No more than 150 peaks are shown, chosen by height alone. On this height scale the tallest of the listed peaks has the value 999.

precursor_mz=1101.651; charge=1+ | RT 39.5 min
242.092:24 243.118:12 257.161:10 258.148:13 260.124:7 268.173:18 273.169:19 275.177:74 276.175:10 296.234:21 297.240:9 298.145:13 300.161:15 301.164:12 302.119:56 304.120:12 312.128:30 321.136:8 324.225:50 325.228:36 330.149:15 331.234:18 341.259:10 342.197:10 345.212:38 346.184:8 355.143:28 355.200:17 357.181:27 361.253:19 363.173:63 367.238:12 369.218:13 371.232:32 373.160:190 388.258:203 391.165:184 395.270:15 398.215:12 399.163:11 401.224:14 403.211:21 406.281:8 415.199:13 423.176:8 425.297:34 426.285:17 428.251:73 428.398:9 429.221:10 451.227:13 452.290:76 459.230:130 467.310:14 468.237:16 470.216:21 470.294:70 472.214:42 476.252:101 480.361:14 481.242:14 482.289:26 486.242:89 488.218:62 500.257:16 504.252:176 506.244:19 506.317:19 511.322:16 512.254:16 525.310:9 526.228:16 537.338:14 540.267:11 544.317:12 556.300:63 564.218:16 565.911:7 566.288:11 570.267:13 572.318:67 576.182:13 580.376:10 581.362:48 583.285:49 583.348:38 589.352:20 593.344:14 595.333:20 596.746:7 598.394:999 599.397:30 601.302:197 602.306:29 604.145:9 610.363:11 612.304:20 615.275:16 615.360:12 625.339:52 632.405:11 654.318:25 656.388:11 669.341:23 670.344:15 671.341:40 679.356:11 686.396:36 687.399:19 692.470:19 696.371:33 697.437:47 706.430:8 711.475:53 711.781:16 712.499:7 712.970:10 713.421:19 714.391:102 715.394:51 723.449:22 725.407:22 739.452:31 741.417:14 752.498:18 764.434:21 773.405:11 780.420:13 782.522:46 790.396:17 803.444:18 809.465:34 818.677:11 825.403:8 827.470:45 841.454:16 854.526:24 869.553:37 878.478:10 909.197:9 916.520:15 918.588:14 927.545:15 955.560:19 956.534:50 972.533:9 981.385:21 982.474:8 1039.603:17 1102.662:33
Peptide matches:
* MTSALPIIQK (high, 99%)
Modifications: none
Calculated monoisotopic mass: 1100.6264 Da
Explained intensity: 53%
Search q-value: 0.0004
Source protein: Perilipin-2 (PLIN2, Q99541)
Location: 62-71
Residues the ladder does not order: M1-T2
Peak labels: 275.18 y2; 388.26 y3; 598.39 y5; 711.48 y6; 782.52 y7; 869.55 y8; 391.17 b4; 504.25 b5; 601.30 b6; 714.39 b7; 827.47 b8; 955.56 b9; 257.16 y2-H2O; 581.36 y5-NH3; 486.24 b5-H2O; 583.29 b6-H2O; 696.37 b7-H2O; 809.47 b8-H2O; 363.17 a4; 476.25 a5; 686.40 a7; 927.55 a9; 260.12 internal TSA; 324.23 internal LPI; 369.22 internal SALP; 395.27 internal ALPI; 452.29 internal PIIQ; 276.18 y2+i; 599.40 y5+i; 602.31 b6+i; 687.40 a7+i; 715.39 b7+i

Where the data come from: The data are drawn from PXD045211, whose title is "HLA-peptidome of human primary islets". Sample source (organism): Homo sapiens. Sample conditions: material: pancreatic islets; clinical group: non-diabetic donor; treatment: none (untreated); extract: HLA class I-bound peptides (W6/32 immunoprecipitation). No protease step here; the peptides were measured undigested. Spectra were acquired on timsTOF SCP.